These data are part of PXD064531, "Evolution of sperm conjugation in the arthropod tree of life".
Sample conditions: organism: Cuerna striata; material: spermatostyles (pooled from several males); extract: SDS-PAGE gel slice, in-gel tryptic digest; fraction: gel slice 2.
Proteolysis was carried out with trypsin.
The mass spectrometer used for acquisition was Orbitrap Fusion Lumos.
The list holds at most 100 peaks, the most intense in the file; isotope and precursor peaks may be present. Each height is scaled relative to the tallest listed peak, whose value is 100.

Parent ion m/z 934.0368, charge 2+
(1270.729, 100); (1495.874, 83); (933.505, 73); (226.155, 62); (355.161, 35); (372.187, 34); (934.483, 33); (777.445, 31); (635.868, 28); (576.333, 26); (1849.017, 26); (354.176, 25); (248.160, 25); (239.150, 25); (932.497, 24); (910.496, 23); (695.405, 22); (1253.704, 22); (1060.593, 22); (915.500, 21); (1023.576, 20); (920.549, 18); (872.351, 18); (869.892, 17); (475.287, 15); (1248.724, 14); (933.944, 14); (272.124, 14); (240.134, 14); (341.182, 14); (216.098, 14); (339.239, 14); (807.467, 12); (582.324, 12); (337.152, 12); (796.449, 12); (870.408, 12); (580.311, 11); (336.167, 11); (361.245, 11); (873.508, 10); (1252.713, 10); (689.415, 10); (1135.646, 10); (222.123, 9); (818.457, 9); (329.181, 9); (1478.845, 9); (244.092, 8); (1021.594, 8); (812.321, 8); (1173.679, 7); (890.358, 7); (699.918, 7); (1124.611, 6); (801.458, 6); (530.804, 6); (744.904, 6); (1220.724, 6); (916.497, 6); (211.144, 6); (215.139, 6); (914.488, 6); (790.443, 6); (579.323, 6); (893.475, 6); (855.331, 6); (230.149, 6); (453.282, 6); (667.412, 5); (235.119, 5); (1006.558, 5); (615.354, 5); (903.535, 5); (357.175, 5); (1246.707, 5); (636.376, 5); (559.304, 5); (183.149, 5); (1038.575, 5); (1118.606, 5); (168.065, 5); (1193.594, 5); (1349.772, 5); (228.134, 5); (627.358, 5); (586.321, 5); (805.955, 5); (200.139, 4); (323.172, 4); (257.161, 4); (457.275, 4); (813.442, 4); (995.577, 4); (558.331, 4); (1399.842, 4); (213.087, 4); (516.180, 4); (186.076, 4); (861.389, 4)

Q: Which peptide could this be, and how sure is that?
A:
1. QKDPKPLKNEITNLTK, probability 0.99

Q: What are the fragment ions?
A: 183.149 = PL-CO internal | 200.139 = NL-CO internal | 211.144 = PL internal | 213.087 = DP internal | 215.139 = IT internal | 216.098 = TN internal | 226.155 = PK internal | 228.134 = NL internal | 230.149 = y(2)-H2O | 239.150 = b(2)-H2O | 240.134 = b(2)-NH3 | 244.092 = NE internal | 248.160 = y(2) | 257.161 = b(2) | 329.181 = ITN internal | 339.239 = KPL internal | 341.182 = KDP internal | 354.176 = b(3)-H2O | 355.161 = b(3)-NH3 | 357.175 = NEI internal | 361.245 = y(3) | 372.187 = b(3) | 453.282 = PLKN internal | 457.275 = y(4)-H2O | 475.287 = y(4) | 530.804 = y(9)++ | 559.304 = y(5)-NH3 | 576.333 = y(5) | 579.323 = b(5)-H2O | 580.311 = b(5)-NH3 | 582.324 = PLKNE internal | 627.358 = y(11)-NH3++ | 635.868 = y(11)++ | 636.376 = y(11)++ isotope | 689.415 = y(6) | 695.405 = PLKNEI internal | 699.918 = y(12)++ | 744.904 = b(13)-H2O++ | 790.443 = b(7)-NH3 | 801.458 = b(14)-H2O++ | 805.955 = y(14)++ | 807.467 = b(7) | 818.457 = y(7) | 914.488 = y(8)-H2O | 1060.593 = y(9) | 1173.679 = y(10) | 1252.713 = y(11)-H2O | 1253.704 = y(11)-NH3 | 1270.729 = y(11) | 1478.845 = y(13)-NH3 | 1495.874 = y(13)